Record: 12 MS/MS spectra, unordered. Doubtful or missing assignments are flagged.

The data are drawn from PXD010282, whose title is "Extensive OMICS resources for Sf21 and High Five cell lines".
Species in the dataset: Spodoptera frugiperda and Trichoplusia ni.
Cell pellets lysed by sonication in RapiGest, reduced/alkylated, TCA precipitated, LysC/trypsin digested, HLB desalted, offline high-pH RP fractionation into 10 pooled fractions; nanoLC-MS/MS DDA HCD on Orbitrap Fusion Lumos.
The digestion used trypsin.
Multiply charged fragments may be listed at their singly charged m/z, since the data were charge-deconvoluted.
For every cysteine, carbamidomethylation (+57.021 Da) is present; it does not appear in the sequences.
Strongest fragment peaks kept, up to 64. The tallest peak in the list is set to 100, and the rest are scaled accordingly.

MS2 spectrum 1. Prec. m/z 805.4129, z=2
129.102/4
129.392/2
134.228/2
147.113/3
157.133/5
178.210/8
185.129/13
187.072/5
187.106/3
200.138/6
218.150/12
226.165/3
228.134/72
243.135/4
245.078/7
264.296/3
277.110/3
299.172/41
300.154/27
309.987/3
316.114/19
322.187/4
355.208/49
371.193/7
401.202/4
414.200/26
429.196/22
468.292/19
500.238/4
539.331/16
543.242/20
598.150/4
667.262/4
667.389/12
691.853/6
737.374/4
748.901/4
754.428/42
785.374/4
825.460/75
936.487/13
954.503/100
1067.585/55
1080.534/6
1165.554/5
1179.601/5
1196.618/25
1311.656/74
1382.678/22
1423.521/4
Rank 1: (+43.01)-ALADELEASQALHAK [likely] or (+43.01)-ALADEIEASQALHAK [long shot]
Leucine and isoleucine cannot be told apart here.
Fragment matches (best match): y1 (147.113) | y2 (218.150) | y3 (355.208) | y4 (468.292) | y5 (539.331) | y6 (667.389) | y7 (754.428) | y8 (825.460) | y9 (954.503) | y10 (1067.585) | y11 (1196.618) | y12 (1311.656) | y13 (1382.678) | y13^2 (691.853) | b2 (228.134) | b3 (299.172) | b4 (414.200) | b5 (543.242) | b7 (785.374) | y1-18 (129.102) | y9-18 (936.487) | y11-17 (1179.601) | a2 (200.138) | internal-LA-28 (157.133) | internal-LA (185.129) | internal-AD (187.072) | internal-EL (243.135) | internal-DE (245.078) | internal-LAD (300.154) | internal-ADE (316.114) | internal-ALH (322.187) | internal-LEAS (401.202) | internal-LADE (429.196)

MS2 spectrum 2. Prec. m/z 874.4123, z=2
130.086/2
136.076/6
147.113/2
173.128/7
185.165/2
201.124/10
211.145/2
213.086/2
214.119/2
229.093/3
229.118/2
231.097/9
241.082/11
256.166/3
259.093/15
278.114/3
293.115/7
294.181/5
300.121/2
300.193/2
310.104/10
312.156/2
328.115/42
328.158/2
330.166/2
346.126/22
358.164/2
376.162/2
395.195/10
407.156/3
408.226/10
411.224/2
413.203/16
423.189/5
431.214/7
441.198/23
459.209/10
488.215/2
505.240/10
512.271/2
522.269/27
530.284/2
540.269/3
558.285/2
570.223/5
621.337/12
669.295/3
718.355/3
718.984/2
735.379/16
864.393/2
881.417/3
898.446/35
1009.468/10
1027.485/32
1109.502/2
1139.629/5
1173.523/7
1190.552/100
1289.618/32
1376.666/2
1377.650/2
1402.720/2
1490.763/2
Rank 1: EESLVYEYNVNNFK [near certain]
Elemental formula: C79H114N18O27
Order not shown by the fragments: none
Fragment matches: y1 (147.113) | y2 (294.181) | y3 (408.226) | y4 (522.269) | y5 (621.337) | y6 (735.379) | y7 (898.446) | y8 (1027.485) | y9 (1190.552) | y10 (1289.618) | y11 (1402.720) | b2 (259.093) | b3 (346.126) | b4 (459.209) | b5 (558.285) | y1-17 (130.086) | y4-17 (505.240) | y6-17 (718.355) | y7-17 (881.417) | y8-18 (1009.468) | y9-17 (1173.523) | b2-18 (241.082) | b3-18 (328.115) | b4-18 (441.198) | b5-18 (540.269) | a2 (231.097) | a4 (431.214) | a5 (530.284) | internal-SL-28 (173.128) | internal-SL (201.124) | internal-NV (214.119) | internal-NN (229.093) | internal-YN (278.114) | internal-YE (293.115) | internal-SLV (300.193) | internal-ESL-18 (312.156) | internal-ESL (330.166) | internal-NNF (376.162) | internal-EYN (407.156) | internal-YEYN (570.223) | Imm-Y (136.076)

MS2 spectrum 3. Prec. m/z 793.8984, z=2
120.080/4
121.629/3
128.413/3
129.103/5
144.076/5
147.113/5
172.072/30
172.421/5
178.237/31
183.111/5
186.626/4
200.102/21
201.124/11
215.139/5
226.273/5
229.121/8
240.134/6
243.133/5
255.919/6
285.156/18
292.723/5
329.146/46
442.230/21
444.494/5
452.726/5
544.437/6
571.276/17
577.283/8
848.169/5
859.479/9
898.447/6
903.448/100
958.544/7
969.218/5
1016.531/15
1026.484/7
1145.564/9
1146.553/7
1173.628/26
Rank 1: (+43.01)-GVELEIPTQLDSDK [very likely]
Elemental formula: C67H111N17O27
Order not shown by the fragments: G1-V2, P7-Q9, L10-D13
Fragment matches: y1 (147.113) | y5 (577.283) | y8 (903.448) | y9 (1016.531) | y10 (1145.564) | b2 (200.102) | b3 (329.146) | b4 (442.230) | b5 (571.276) | y1-18 (129.103) | internal-EL-28 (215.139) | internal-EL (243.133)

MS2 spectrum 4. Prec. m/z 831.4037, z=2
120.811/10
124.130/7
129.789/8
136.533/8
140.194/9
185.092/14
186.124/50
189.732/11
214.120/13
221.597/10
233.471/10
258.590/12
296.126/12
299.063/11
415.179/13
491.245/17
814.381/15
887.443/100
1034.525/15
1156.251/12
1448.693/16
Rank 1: NVPSETFPEGITN(+0.98)GAK [likely]
Fragment matches: y5 (491.245) | y9 (887.443) | y10 (1034.525) | y14 (1448.693) | b2 (214.120) | a2 (186.124) | internal-PS (185.092)

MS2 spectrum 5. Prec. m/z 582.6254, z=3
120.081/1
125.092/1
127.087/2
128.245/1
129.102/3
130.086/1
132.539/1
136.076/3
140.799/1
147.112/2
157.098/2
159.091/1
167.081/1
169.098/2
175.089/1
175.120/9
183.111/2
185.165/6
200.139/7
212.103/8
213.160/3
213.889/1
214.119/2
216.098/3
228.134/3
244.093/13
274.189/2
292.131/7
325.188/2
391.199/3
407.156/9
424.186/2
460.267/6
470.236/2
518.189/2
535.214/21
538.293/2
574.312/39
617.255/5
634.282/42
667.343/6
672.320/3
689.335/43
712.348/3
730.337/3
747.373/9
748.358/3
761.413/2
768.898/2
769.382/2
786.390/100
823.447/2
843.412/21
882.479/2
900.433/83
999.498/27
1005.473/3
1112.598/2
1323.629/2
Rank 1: NEYQVLVGGPN(+0.98)NWVR [very likely]
Elemental formula: C78H116N22O24
Order not shown by the fragments: N1-E2
Fragment matches: y1 (175.120) | y2 (274.189) | y3 (460.267) | y4 (574.312) | y5 (689.335) | y6 (786.390) | y7 (843.412) | y8 (900.433) | y9 (999.498) | y10 (1112.598) | b2 (244.093) | b3 (407.156) | b4 (535.214) | b5 (634.282) | b6 (747.373) | y5-17 (672.320) | b4-17 (518.189) | b5-17 (617.255) | b6-17 (730.337) | a2 (216.098) | internal-VG-28 (129.102) | internal-VG (157.098) | internal-VL-28 (185.165) | internal-QV-28 (200.139) | internal-GGP (212.103) | internal-VL (213.160) | internal-VGG (214.119) | internal-QV (228.134) | internal-YQ (292.131) | internal-YQV (391.199) | Imm-Y (136.076) | Imm-W (159.091)

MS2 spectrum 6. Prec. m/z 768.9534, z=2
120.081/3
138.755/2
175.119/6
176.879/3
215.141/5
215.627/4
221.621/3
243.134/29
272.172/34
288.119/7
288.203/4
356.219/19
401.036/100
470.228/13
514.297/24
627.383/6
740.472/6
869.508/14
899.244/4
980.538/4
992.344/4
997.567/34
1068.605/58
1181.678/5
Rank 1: LELIAQQ(+0.98)LLPEIR [near certain]
Elemental formula: C70H121N17O21
Order not shown by the fragments: L1-E2, P10-E11
Fragment matches: y1 (175.119) | y2 (288.203) | y4 (514.297) | y5 (627.383) | y6 (740.472) | y7 (869.508) | y8 (997.567) | y9 (1068.605) | b2 (243.134) | b3 (356.219) | y8-17 (980.538) | a2 (215.141)

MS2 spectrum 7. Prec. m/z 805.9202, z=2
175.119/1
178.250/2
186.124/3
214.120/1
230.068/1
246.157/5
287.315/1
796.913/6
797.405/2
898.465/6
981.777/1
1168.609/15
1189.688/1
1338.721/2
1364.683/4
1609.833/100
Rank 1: NVIDNRPPELSEAR selected as M+1 [very likely]
Elemental formula: C67H112N22O24
Order not shown by the fragments: N1-V2, I3-D4, N5-R6, P7-E12
Fragment matches: y1 (175.119) | y2 (246.157) | y8 (898.465) | y10 (1168.609) | b2 (214.120) | b12 (1364.683) | a2 (186.124) | p-17^2 (796.913) | p (1609.833)

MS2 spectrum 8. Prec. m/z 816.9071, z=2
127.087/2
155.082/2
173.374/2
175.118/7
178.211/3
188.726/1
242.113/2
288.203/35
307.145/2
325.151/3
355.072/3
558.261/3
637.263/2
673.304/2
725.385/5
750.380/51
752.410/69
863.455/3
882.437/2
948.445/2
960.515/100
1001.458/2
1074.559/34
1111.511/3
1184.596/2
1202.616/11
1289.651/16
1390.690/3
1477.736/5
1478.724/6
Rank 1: GPSTSQNPLPSYDIR selected as M+1 [near certain]
Elemental formula: C70H110N20O25
Order not shown by the fragments: G1-P2, P10-D13
Fragment matches: y1 (175.118) | y2 (288.203) | y6 (750.380) | y7 (863.455) | y8 (960.515) | y9 (1074.559) | y10 (1202.616) | y11 (1289.651) | y12 (1390.690) | y13 (1477.736) | b2 (155.082) | b3 (242.113) | b6 (558.261) | b9 (882.437) | y10-18 (1184.596) | b4-18 (325.151) | a2 (127.087)

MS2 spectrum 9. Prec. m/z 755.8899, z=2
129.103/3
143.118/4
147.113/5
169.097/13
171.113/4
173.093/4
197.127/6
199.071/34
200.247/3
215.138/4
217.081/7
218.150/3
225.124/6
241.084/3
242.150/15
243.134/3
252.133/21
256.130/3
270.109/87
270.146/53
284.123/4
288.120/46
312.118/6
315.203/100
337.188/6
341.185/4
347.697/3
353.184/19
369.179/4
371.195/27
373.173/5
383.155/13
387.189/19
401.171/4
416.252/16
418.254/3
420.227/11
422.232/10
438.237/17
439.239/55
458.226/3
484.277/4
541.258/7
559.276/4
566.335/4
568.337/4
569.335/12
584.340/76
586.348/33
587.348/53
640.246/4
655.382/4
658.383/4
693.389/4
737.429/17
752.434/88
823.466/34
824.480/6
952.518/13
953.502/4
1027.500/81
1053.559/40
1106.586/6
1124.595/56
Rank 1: DTAVATEAPAPATPAK [near certain]
Elemental formula: C65H107N17O24
Order not shown by the fragments: D1-T2, P11-A12
Fragment matches: y1 (147.113) | y2 (218.150) | y3 (315.203) | y4 (416.252) | y6 (584.340) | y7 (655.382) | y8 (752.434) | y9 (823.466) | y10 (952.518) | y11 (1053.559) | y12 (1124.595) | b2 (217.081) | b3 (288.120) | b4 (387.189) | b5 (458.226) | b6 (559.276) | y1-18 (129.103) | y6-18 (566.335) | y12-18 (1106.586) | b2-18 (199.071) | b3-18 (270.109) | b4-18 (369.179) | b6-18 (541.258) | internal-AV-28 (143.118) | internal-AP (169.097) | internal-AV (171.113) | internal-TA (173.093) | internal-AVA (242.150) | internal-PAT-18 (252.133) | internal-PAT (270.146) | internal-APAP (337.188) | internal-APAT (341.185) | internal-ATEA (373.173) | internal-PAPAT (438.237)

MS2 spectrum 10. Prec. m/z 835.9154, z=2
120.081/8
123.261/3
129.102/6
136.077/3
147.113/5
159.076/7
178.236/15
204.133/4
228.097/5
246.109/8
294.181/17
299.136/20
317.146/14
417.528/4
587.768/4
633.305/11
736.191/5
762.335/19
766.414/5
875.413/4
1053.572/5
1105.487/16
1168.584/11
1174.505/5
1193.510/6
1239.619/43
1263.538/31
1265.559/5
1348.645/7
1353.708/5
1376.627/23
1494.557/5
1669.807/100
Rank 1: RFDVDELDDSALFK selected as M+1 [very likely]
Elemental formula: C74H112N18O26
Order not shown by the fragments: R1-D5, S10-A11
Fragment matches: y1 (147.113) | y2 (294.181) | b5 (633.305) | b6 (762.335) | b7 (875.413) | b9 (1105.487) | b11 (1263.538) | b12 (1376.627) | y1-18 (129.102) | y12-18 (1348.645) | b10-18 (1174.505) | p (1669.807) | Imm-F (120.081)

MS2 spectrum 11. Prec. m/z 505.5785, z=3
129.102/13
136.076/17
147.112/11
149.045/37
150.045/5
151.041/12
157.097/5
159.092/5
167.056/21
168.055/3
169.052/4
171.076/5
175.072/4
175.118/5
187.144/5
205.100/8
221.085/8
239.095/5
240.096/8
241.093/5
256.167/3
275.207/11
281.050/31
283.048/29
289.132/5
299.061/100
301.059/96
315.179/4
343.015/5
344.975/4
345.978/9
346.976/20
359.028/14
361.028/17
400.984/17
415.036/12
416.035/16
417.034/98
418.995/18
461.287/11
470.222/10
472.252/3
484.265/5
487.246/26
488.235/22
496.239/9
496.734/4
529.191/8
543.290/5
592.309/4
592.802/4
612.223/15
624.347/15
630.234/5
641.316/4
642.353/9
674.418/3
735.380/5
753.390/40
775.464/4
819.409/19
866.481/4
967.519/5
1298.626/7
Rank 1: QSDSETLEYWKK selected as M+1 [near certain]
Elemental formula: C67H100N16O24
Order not shown by the fragments: Q1-S2, S4-E5
Fragment matches: y1 (147.112) | y2 (275.207) | y3 (461.287) | y4 (624.347) | y5 (753.390) | y6 (866.481) | y7 (967.519) | y7^2 (484.265) | y9^2 (592.309) | y10 (1298.626) | y1-18 (129.102) | y5-18 (735.380) | b5-18 (529.191) | b6-18 (630.234) | Imm-Y (136.076) | Imm-W (159.092)

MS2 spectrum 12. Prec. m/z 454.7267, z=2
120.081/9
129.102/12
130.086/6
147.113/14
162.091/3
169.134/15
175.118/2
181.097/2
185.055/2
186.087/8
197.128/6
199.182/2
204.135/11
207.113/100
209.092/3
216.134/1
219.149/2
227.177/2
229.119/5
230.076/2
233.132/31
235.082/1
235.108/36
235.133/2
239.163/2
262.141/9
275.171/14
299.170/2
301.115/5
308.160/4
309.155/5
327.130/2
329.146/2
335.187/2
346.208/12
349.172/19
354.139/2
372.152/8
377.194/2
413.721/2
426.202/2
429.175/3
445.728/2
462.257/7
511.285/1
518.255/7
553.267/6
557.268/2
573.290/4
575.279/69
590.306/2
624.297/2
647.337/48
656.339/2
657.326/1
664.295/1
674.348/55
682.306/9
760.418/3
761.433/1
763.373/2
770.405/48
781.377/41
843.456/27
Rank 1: SFVGGDAAGK [near certain]
Elemental formula: C39H61N11O14
Order not shown by the fragments: S1-F2, G5-D6
Fragment matches: y1 (147.113) | y2 (204.135) | y3 (275.171) | y4 (346.208) | y6 (518.255) | y7 (575.279) | y8 (674.348) | b2 (235.108) | y1-18 (129.102) | y1-17 (130.086) | y7-18 (557.268) | y8-18 (656.339) | y8-17 (657.326) | a2 (207.113) | internal-GGD (230.076) | internal-GGDA (301.115) | internal-VGGD (329.146) | Imm-F (120.081)